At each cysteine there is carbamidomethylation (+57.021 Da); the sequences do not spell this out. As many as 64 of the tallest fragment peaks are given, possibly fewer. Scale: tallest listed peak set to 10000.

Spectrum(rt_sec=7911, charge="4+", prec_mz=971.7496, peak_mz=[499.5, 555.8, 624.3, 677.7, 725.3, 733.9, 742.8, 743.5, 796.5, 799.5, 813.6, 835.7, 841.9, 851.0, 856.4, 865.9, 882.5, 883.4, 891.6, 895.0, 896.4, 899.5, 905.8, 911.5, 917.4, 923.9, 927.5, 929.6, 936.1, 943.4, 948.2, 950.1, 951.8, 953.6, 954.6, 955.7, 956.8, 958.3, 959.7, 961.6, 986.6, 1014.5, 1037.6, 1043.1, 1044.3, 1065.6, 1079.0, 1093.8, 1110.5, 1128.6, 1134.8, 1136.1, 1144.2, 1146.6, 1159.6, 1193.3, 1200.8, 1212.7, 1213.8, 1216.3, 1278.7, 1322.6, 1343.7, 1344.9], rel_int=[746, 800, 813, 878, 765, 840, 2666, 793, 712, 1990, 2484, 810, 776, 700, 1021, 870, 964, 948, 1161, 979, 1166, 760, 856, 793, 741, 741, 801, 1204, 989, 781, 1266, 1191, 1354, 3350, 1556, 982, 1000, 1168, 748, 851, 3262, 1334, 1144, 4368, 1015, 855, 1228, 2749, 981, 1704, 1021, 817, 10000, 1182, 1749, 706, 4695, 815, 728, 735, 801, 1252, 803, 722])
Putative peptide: VTHFNDEATLLNEITTINPNEVVINDNISDNLK[Label:13C(6)15N(2)]R[Label:13C(6)15N(4)]
Match probability: 0.90
Mods: a heavy SILAC label on K33 and a heavy SILAC label on R34
Calculated monoisotopic mass: 3882.9718 Da
Intensity explained: 43%
Backbone bonds with an ion: 8 of 33
Protein's organism: Staphylococcus aureus
Fragment matches:
y16^2: 929.6
y17^2: 986.6
y18^2: 1043.1
y19^2: 1093.8
y20^2: 1144.2
y21^2: 1200.8
y23^2: 1322.6
b10: 1128.6
b13^2: 742.8
b14^2: 799.5
b17^2: 956.8
y8-H2O: 959.7
b8-H2O: 896.4
b10-H2O or b20-H2O^2: 1110.5

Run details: Origin (species): Staphylococcus aureus subsp. aureus str. Newman. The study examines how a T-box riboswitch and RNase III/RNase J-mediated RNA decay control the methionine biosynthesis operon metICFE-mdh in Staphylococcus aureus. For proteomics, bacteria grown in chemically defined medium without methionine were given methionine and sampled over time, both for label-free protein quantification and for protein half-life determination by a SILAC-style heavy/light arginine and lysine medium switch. The protease here was trypsin. Tandem mass spectra were obtained by CID. Fragments were measured at unit resolution, so match them within 0.5 m/z.